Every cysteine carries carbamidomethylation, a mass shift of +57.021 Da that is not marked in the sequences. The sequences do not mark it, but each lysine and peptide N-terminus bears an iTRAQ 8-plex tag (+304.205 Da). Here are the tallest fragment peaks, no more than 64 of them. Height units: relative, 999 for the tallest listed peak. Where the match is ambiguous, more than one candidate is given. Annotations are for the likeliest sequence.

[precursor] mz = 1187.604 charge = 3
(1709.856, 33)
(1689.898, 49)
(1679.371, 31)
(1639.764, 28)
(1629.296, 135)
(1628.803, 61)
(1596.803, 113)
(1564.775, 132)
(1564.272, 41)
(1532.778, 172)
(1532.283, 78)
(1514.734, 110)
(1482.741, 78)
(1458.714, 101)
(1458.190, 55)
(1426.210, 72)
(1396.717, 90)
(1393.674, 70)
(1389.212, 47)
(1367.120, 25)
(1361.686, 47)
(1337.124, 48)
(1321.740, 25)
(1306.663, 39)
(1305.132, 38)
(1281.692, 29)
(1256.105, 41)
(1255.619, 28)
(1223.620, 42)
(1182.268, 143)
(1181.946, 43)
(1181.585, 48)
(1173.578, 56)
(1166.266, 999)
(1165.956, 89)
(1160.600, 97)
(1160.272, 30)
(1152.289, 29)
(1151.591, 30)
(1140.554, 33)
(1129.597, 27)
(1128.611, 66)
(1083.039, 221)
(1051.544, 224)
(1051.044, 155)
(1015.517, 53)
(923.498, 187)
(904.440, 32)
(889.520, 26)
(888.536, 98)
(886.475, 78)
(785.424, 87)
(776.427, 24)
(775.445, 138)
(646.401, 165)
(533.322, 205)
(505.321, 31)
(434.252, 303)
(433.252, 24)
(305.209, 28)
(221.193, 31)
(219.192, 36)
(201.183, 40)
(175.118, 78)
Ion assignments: y1 175.118, y8 785.424, y9 886.475, y10 1015.517, y11 1128.611, y16 1689.898, y17²⁺ 923.498, y20²⁺ 1083.039, y21²⁺ 1140.554, y23²⁺ 1255.619, y24²⁺ 1337.124, y25²⁺ 1393.674, y26²⁺ 1458.190, y27²⁺ 1514.734, y28²⁺ 1564.272, b1 434.252, b2 533.322, b3 646.401, b4 775.445, b5 888.536, b8 1281.692, b9 1396.717, y20-CH4SO²⁺ 1051.044, y24-CH4SO²⁺ 1305.132, y27-CH4SO²⁺ 1482.741, a2 505.321, parent-CH4SO³⁺ 1166.266, parent-H2O³⁺ 1181.585, parent-NH3³⁺ 1181.946, intact tag 305.209, y20-CH4SO²⁺+i 1051.544, y28²⁺+i 1564.775
Leading candidate: Q[Deamidated]VIELYTEDGM[Oxidation]DRPFFAVIETPGSGNVVR
Match probability: 99%
Chemical formula: C151[13C]7H246N39[15N]O51S; Matched intensity: 69%; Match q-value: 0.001; Source protein: Uncharacterized protein (PTTT1_LOCUS37578, A0A8J9SBM9); Residues: 192-220; Residues whose order the peaks leave open: T7-E8, G10-D12, P14-V18, P22-V28

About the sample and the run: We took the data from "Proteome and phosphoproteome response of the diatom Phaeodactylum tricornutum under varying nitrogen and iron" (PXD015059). Sample: Phaeodactylum tricornutum. Conditions of this sample: material: cells. Protease for the digest: trypsin. Acquisition instrument: LTQ Orbitrap Velos.